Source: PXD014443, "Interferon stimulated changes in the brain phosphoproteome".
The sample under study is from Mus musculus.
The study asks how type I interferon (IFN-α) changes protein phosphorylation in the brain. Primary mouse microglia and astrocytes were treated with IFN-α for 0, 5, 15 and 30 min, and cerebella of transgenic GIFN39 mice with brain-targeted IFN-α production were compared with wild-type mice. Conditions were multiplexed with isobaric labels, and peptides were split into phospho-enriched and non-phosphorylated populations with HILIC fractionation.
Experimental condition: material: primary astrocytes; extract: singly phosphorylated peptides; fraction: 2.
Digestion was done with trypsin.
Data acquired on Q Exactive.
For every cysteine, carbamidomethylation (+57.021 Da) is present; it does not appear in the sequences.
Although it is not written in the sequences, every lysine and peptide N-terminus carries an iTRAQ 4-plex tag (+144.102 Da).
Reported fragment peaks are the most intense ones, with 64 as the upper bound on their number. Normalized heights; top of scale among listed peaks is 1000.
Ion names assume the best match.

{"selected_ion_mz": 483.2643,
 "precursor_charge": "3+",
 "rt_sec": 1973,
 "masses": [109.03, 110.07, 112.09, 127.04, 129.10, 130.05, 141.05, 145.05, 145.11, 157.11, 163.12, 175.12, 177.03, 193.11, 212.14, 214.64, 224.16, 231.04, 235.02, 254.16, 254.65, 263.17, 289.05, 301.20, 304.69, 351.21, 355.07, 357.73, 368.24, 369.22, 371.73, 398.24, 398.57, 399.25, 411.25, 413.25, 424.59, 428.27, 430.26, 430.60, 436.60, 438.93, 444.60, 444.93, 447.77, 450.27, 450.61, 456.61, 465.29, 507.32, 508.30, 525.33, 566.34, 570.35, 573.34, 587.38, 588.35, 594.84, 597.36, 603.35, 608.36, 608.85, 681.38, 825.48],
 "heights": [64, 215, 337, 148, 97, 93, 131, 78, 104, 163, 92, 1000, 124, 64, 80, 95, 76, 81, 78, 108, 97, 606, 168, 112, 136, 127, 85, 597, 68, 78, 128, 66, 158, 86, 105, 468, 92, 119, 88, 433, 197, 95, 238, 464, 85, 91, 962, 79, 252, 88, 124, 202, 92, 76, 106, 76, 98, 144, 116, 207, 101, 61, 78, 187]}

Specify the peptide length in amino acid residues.
The peptide is 9 residues long.

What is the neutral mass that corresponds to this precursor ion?
1446.771 Da [(m/z − 1.00728) × 3].

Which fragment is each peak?
y1 +R at 175.12 | y3 +PR at 428.27 | y3 2+ at 214.64 | y4 +P at 525.33 | y4 2+ at 263.17 | b4 2+ at 371.73 | y1-H2O at 157.11 | y3-NH3 at 411.25 | y4-H2O at 507.32 | y4-NH3 at 508.30 | y4-NH3 2+ at 254.65 | y5-H3PO4 at 608.36 | y5-H3PO4 2+ at 304.69 | b3-H2O at 587.38 | b5-H3PO4 at 825.48 | b5-H3PO4 2+ at 413.25 | b8-H3PO4 2+ at 588.35 | precursor-H3PO4 3+ at 450.61 | internal PR at 254.16 | internal PPR at 351.21 | imm. H at 110.07 | imm. R-NH3 at 112.09 | whole tag at 145.11

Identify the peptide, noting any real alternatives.
TKSHT[Phospho]PPRR - 0.98

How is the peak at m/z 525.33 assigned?
The peak at m/z 525.33 is y4: the last 4 residues (PPRR), charge 1+.

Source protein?
Serine/arginine repetitive matrix protein 2 (Srrm2, Q8BTI8), residues 1636 to 1644.

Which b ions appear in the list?
b4.

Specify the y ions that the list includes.
y1, y3 and y4.